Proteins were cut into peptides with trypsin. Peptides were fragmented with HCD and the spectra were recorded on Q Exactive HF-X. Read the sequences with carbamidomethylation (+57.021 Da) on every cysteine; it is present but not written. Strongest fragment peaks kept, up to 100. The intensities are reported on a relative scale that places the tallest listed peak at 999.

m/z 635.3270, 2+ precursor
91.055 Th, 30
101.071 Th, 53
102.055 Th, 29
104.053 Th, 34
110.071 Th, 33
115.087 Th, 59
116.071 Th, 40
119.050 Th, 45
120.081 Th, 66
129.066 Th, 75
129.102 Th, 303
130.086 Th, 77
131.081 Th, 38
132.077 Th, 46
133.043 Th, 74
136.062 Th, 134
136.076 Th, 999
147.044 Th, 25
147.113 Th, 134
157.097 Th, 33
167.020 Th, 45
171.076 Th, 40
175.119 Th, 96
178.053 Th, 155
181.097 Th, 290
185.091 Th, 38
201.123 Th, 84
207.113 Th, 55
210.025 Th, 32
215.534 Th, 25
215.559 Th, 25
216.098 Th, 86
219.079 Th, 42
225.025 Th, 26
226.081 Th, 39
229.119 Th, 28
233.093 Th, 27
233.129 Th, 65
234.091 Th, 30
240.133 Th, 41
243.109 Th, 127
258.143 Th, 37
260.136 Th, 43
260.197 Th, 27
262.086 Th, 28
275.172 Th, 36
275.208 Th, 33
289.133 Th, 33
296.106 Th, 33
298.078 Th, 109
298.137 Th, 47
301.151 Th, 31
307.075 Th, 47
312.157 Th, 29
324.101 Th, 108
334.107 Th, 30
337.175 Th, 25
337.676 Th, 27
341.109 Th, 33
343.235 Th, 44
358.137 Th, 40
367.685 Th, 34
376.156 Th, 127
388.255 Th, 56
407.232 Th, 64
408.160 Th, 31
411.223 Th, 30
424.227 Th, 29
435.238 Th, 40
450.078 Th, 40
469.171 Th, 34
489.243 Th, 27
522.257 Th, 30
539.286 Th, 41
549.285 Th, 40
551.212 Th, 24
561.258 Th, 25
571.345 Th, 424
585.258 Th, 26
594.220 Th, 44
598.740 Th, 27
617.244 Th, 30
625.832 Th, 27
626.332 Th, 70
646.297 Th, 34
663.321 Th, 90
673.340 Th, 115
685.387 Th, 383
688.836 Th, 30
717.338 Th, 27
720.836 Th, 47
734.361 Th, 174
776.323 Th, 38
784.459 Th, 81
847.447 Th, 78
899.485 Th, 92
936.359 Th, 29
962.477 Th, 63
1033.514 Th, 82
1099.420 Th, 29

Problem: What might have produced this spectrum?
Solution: GANQDVPAELQK - 99%

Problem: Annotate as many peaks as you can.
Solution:
ion	m/z
y1	147.113
y2	275.172
y3	388.255
y6	685.387
y7	784.459
y8	899.485
b2	129.066
b3	243.109
b6	585.258
y1-H2O	129.102
y1-NH3	130.086
y2-NH3	258.143
b3-NH3	226.081
b5-NH3	469.171
a2	101.071
E immonium	102.055

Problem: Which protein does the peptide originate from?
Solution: RNA helicase (Esi_0014_0190, D8LF19), residues 522 to 533.

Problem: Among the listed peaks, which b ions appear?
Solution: b2, b3 and b6.

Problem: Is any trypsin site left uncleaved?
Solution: No missed cleavages.

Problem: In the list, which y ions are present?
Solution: y1, y2, y3, y6, y7 and y8.